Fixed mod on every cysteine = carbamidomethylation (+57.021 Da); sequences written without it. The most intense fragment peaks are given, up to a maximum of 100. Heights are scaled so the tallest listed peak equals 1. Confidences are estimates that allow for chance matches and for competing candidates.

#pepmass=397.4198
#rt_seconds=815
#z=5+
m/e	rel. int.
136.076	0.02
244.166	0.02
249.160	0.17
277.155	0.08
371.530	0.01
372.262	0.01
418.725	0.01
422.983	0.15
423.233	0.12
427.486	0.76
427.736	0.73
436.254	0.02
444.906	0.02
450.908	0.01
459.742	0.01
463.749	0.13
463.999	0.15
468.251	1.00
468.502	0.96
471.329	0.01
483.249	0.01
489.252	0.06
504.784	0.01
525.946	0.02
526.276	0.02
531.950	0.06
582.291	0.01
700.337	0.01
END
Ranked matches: {"IYIKDENVHTNANVKPK": "99%"}
Modifications: none
Precursor mass error: +2.1 ppm
Share of listed intensity explained: 26%
Bonds covered: 9 of 16
From protein: Pyruvate carboxylase (pycA, A0A0H3JRU9)
Protein positions: 1055-1071
Organism: Staphylococcus aureus
Peak assignments: {"427.74": "y(8)-NH3++", "249.16": "a(2)", "277.16": "b(2)", "531.95": "y(14)+++", "489.25": "y(13)+++", "436.25": "y(8)++", "136.08": "imm Y", "244.17": "y(2)", "504.78": "y(9)++", "371.53": "b(9)+++", "372.26": "y(3)", "450.91": "y(12)+++", "471.33": "y(4)"}

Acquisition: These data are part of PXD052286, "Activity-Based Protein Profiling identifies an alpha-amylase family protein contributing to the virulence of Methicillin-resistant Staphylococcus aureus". Source organism: Staphylococcus aureus. Sample details: strain: USA300 JE2; material: cells; medium: tryptic soy agar with 100 mM MgCl2; time: 24 h growth; extract: streptavidin enrichment of probe-labelled proteins. Proteolysis was carried out with trypsin. Note that the data were acquired on LTQ Orbitrap with CID fragmentation.